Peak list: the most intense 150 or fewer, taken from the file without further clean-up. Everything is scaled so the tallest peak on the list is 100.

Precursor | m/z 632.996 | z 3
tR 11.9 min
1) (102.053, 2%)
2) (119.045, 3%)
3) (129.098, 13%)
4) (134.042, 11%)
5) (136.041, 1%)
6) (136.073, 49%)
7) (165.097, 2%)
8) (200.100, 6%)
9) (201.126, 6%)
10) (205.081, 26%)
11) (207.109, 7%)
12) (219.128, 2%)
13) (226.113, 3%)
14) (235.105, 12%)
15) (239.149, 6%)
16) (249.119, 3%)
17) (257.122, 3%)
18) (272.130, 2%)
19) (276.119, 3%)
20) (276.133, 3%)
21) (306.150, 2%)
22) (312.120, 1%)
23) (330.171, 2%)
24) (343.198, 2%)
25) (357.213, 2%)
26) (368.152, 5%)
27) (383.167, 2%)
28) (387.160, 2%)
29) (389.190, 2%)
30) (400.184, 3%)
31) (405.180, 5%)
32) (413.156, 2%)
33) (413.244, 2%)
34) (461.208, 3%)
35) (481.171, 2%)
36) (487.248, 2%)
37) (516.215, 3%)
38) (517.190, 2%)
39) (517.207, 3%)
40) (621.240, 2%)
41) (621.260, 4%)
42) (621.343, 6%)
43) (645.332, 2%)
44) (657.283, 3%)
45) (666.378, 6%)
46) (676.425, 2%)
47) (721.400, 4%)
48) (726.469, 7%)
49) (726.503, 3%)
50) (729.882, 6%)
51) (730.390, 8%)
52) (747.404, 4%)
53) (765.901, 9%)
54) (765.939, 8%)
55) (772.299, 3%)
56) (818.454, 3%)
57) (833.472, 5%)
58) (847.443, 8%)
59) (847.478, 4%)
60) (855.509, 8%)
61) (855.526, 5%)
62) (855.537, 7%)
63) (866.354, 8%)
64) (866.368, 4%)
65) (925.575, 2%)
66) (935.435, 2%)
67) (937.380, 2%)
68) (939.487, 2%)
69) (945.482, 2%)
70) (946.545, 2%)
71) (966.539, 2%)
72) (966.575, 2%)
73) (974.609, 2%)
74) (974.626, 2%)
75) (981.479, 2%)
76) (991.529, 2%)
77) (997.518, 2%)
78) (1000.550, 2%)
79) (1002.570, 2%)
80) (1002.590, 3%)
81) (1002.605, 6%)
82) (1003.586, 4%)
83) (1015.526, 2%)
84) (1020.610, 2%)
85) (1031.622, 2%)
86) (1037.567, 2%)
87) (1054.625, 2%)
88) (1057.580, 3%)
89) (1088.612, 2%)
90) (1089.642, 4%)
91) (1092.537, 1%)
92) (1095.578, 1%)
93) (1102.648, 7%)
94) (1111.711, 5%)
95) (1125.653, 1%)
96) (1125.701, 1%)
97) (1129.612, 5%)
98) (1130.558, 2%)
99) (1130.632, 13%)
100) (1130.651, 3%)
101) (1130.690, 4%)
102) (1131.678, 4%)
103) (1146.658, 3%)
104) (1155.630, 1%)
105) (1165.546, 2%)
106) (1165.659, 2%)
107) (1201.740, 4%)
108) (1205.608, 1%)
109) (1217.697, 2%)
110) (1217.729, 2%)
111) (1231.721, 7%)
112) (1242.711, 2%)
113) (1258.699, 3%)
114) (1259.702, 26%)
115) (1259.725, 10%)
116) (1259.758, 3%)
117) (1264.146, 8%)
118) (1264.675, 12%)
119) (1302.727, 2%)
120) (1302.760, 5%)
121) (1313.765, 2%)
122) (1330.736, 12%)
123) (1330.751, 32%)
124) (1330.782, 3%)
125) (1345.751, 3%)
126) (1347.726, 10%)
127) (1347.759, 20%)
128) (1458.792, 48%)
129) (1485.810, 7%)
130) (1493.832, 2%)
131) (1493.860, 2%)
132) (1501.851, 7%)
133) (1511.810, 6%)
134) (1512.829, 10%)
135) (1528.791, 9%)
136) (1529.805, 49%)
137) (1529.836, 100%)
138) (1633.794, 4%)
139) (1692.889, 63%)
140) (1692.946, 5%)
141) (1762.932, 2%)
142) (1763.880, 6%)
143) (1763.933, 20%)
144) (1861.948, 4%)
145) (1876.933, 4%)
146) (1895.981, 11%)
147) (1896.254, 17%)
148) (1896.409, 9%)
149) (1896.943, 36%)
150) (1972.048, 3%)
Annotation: 102.053 -> imm(E), 134.042 -> y1, 136.073 -> imm(Y), 205.081 -> y2, 306.150 -> internal AYA, 368.152 -> y3, 400.184 -> internal EAQA, 405.180 -> internal EFQ, 621.260 -> y6-NH3, 621.343 -> b11-H2O^2, 721.400 -> b13-NH3^2, 726.469 -> b7, 729.882 -> b13^2, 730.390 -> b13^2+i, 855.509 -> b8, 1002.570 -> b9, 1102.648 -> a10, 1130.632 -> b10, 1259.702 -> b11, 1302.727 -> a12, 1330.736 -> b12, 1458.792 -> b13, 1511.810 -> b14-H2O, 1512.829 -> b14-NH3, 1529.805 -> b14, 1692.889 -> b15, 1763.933 -> b16, 1896.943 -> precursor
Proposed sequence: LASKRAVEFQEAQAYAD
Match confidence: firm, 99%
Chemical formula: C83H129N23O28; Monoisotopic mass: 1895.9377 Da; Matched intensity: 42%; Bonds covered: 10 of 16; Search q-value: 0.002; Protein match: Ras-related protein Rab-5C (RAB5C, P51148); Protein's organism: Homo sapiens; Neutral mass: 1895.966 Da; Order taken from the database: L1-V7

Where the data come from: In terms of species, the sample is from Homo sapiens. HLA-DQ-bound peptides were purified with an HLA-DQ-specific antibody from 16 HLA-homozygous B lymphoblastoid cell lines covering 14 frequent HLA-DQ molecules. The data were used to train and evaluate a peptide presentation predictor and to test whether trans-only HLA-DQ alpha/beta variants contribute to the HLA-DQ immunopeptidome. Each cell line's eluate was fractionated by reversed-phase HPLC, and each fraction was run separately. The sample: run type: fraction series; strain: IHW09061; material: HLA-homozygous B lymphoblastoid cells; medium: RPMI with 15% fetal bovine serum and sodium pyruvate; extract: HLA-DQ-bound peptides (SPVL3 antibody affinity eluate); fraction: RP-HPLC fraction 19. Which protease was used? None; the peptides were measured undigested. The data come from TripleTOF 5600.